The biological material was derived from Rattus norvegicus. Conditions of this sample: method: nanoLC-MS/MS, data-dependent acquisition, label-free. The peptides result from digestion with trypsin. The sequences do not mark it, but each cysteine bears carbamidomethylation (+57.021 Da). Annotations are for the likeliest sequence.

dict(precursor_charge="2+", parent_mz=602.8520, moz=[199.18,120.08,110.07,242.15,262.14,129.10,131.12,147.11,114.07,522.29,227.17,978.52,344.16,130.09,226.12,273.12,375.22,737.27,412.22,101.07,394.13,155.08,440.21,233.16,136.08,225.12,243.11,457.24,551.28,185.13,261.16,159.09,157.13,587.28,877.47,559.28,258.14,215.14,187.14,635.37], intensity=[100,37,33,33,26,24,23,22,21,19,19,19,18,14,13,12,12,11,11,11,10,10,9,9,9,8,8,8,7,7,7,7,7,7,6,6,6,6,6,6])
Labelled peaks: 199.18 -> a2 | 120.08 -> Imm-F | 262.14 -> y2 | 129.10 -> y1-18 | 147.11 -> y1 | 522.29 -> y4 | 227.17 -> b2 | 978.52 -> y9 | 344.16 -> int(TGNA) | 130.09 -> y1-17 | 273.12 -> int(TGN) | 375.22 -> y3 | 233.16 -> int(LF-28) | 243.11 -> int(GNA) | 185.13 -> int(AL) | 261.16 -> int(LF) | 157.13 -> int(AL-28) | 877.47 -> y8 | 215.14 -> int(IT) | 187.14 -> int(IT-28) | 635.37 -> y5
Peptide: IITGNALFIDK (prob. 99%)
Modifications: none; Elemental formula: C56H93N13O16; Calculated monoisotopic mass: 1203.6863 Da; Precursor mass error: +2.6 ppm; Intensity explained: 61%; Bond coverage: 7 of 10; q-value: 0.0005; Taxon: Rattus norvegicus; Precursor neutral mass: 1203.689 Da